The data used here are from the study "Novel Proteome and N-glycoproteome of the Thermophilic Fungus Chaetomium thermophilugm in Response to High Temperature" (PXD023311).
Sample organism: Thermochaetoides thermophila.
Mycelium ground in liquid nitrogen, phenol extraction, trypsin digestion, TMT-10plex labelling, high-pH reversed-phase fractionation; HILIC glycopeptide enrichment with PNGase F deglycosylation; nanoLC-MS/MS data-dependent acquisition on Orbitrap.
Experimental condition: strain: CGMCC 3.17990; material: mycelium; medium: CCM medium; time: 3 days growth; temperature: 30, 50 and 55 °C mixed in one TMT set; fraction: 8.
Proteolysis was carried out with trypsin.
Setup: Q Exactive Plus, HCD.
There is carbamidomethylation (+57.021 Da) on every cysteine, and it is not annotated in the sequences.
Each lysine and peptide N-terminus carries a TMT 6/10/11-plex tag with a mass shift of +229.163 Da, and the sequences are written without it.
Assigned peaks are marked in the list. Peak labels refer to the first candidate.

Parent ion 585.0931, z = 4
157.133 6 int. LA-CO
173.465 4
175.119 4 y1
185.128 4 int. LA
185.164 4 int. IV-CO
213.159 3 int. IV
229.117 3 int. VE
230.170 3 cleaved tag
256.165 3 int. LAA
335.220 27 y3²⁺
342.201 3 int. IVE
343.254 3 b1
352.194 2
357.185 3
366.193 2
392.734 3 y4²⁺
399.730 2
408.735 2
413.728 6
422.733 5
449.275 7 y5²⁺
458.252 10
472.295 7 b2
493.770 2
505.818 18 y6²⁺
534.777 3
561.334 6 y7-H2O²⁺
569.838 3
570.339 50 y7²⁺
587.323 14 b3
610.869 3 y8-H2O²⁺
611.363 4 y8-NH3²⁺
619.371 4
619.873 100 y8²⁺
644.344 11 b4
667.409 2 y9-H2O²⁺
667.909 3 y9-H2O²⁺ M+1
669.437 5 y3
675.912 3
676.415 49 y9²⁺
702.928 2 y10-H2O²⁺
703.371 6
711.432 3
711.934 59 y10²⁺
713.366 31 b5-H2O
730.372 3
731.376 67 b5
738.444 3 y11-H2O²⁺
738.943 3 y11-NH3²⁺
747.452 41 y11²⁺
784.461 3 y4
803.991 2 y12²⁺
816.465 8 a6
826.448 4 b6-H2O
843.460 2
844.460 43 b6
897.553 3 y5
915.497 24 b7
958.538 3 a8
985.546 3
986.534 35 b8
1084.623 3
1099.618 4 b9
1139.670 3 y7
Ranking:
#1 LEN(deam)GSLAAIVEIIDHKR (0.99)
Modifications: deamidation on N3
Chemical formula: C98[13C]8H179N25[15N]2O31
Calculated mass: 2336.3469 Da
Error: -1.6 ppm
Matched intensity: 90%
Cleavages seen: 15 of 16
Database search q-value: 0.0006
From protein: 60S ribosomal protein L14-like protein (CTHT_0014490, G0S1R0)
Location: 22-38
Taxon: Chaetomium thermophilum
Neutral mass: 2336.343 Da
Residues the ladder does not order: H15-K16